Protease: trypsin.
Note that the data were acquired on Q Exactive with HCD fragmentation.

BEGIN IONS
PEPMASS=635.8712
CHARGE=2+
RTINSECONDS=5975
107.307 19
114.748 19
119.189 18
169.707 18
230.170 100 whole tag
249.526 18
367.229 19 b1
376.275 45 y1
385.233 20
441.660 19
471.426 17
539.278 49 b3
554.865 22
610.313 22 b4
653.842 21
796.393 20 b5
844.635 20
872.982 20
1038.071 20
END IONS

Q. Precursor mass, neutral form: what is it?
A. With 1.00728 as the proton mass, (m/z − 1.00728) × 2 = 1269.728 Da.

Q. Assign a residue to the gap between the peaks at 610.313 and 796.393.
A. Observed 186.080, residue mass 186.079, matched to tryptophan (W).

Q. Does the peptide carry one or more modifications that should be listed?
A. Yes, report a TMT 6/10/11-plex tag on the N-terminus and a TMT 6/10/11-plex tag on K7.

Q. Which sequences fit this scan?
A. {"[TMT6plex]-HGDAWVK[TMT6plex]": "high, 98%"}